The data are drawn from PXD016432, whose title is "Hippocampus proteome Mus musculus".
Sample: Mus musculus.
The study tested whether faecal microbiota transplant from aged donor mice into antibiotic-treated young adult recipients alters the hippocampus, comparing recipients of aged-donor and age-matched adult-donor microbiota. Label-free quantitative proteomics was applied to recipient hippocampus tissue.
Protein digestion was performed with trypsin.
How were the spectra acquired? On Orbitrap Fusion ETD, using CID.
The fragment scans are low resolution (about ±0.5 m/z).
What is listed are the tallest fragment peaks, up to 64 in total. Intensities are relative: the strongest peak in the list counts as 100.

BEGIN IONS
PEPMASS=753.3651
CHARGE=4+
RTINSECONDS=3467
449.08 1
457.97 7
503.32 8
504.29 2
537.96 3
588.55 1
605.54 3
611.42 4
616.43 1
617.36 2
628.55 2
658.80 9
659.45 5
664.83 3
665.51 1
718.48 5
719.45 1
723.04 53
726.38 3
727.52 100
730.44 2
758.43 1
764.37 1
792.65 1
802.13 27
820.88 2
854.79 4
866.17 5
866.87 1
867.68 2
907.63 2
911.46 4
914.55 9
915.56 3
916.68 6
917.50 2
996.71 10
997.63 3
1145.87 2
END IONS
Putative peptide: [+57.0215]-NYEFMWNPHLGYILTC[+57.0215]PSNLGTGLR
Confidence: 30%
Not ruled out: none
Peak annotations: 503.32 [y5], 914.55 [y9], 457.97 [y9++], 537.96 [y10++], 611.42 [b4], 911.46 [b6-NH3], 504.29 [y5 M+1], 915.56 [y9 M+1]